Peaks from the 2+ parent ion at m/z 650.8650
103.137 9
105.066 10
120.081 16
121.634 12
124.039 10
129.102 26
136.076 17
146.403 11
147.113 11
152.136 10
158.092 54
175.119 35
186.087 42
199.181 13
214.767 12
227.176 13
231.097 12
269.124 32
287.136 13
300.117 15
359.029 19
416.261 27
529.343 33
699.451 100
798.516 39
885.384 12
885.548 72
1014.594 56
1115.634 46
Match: NATESVGLILQR, probability 0.99
Modified residues: none
Chemical formula: C55H97N17O19
Theoretical neutral mass: 1299.7147 Da
Error: +0.6 ppm
Explained intensity: 75%
Backbone bonds with an ion: 8 of 11
Protein match: UDP-N-acetylglucosamine diphosphorylase (ASPBRDRAFT_48891, A0A1L9U4I9)
Position in protein: 308-319
Taxon: Aspergillus brasiliensis
Measured neutral mass: 1299.715 Da
Ion assignments: 175.119: y1 +R | 416.261: y3 +LQ | 529.343: y4 +I | 699.451: y6 +GL | 798.516: y7 +V | 885.548: y8 +S | 1014.594: y9 +E | 1115.634: y10 +T | 186.087: b2 +NA | 287.136: b3 +T | 269.124: b3-H2O | 158.092: a2 | 199.181: internal LI-CO | 227.176: internal LI | 231.097: internal TE

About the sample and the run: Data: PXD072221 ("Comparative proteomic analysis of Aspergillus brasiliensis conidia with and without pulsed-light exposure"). Organism of origin: Aspergillus brasiliensis CBS 101740. The sample: strain: CBS 101740; material: conidia; treatment: untreated control; dose: 0 J/cm2. The peptides result from digestion with trypsin. Note that the instrument was Q Exactive HF.